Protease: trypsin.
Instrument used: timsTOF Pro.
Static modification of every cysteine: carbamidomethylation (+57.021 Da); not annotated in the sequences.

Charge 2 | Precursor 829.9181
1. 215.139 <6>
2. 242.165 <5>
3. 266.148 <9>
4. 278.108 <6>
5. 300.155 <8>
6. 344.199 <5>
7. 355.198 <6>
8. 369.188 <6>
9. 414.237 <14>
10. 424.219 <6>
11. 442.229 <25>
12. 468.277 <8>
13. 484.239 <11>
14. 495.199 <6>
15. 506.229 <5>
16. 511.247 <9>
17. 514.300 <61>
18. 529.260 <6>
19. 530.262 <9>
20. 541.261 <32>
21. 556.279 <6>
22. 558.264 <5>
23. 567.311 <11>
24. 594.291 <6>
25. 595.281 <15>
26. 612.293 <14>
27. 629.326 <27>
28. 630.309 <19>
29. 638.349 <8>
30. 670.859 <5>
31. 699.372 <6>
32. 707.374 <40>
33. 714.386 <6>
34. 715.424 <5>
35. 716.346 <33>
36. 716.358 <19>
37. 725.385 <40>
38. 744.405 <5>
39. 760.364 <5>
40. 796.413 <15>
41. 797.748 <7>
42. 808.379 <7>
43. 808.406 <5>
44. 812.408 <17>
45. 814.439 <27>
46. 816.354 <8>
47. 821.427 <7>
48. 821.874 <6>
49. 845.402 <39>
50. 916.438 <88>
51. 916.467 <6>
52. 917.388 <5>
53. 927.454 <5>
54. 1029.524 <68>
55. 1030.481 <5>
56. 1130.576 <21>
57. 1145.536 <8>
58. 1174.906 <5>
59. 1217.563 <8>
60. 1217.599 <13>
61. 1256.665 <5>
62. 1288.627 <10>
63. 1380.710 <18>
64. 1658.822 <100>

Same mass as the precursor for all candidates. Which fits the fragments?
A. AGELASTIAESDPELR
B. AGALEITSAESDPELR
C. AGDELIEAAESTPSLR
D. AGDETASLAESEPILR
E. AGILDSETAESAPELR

A fits best. Series b and y, matched ions: 14 for A, 9 for B, 0 for C, 1 for D and 3 for E.

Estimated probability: 0.99
Peaks accounted for: 514.30 [y_4], 629.33 [y_5], 716.36 [y_6], 845.40 [y_7], 916.44 [y_8], 1029.52 [y_9], 1130.58 [y_10], 1217.60 [y_11], 1288.63 [y_12], 442.23 [b_5], 529.26 [b_6], 630.31 [b_7], 814.44 [b_9], 1145.54 [b_12], 424.22 [b_5-H2O], 511.25 [b_6-H2O], 612.29 [b_7-H2O], 725.39 [b_8-H2O], 796.41 [b_9-H2O], 414.24 [a_5], 1658.82 [precursor], 215.14 [int. TI], 300.16 [int. GEL]